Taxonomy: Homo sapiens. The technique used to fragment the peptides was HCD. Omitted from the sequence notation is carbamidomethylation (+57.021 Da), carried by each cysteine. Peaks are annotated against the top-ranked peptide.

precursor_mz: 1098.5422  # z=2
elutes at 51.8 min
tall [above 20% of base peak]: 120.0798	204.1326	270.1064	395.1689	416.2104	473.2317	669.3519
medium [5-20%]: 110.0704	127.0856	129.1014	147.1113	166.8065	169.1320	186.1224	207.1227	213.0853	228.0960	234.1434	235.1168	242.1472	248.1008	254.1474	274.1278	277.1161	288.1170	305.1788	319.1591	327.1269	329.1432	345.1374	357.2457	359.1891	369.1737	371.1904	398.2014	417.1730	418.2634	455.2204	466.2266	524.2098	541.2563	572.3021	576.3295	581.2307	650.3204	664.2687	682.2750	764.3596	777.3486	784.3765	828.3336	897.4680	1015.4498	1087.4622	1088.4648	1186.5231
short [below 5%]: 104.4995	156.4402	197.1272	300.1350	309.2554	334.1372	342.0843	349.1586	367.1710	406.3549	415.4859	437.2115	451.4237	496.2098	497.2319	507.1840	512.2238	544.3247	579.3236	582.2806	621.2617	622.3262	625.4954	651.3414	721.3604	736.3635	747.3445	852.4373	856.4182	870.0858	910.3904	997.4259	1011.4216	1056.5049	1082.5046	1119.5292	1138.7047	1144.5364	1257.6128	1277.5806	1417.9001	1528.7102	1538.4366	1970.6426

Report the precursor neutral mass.
Evaluating 2 × (m/z − 1.00728) gives 2195.070 Da.

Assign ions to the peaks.
110.0704,immonium H
129.1014,y1-H2O
147.1113,y1
169.1320,int. PV-CO
186.1224,y2-H2O
197.1272,int. PV
204.1326,y2
207.1227,int. PH-CO
213.0853,int. DP
228.0960,b2-H2O
235.1168,int. PH
254.1474,int. PVG
270.1064,int. GPD
319.1591,y3
327.1269,int. GPDG
349.1586,int. PHN
359.1891,b3
369.1737,int. DPVG
398.2014,b4-H2O
416.2104,b4
455.2204,y5-H2O
466.2266,int. PVGPD
473.2317,y5
512.2238,int. PHNY
572.3021,y6
622.3262,a6
650.3204,b6
651.3414,y7-H2O
669.3519,y7
736.3635,a7
764.3596,b7
784.3765,y8
897.4680,y9
910.3904,b8-NH3
1087.4622,b9
1088.4648,b9 isotope
1186.5231,b10

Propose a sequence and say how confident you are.
#1 (carb)-TTLGPHNYCVILDPVGPDGK (confidence 0.99)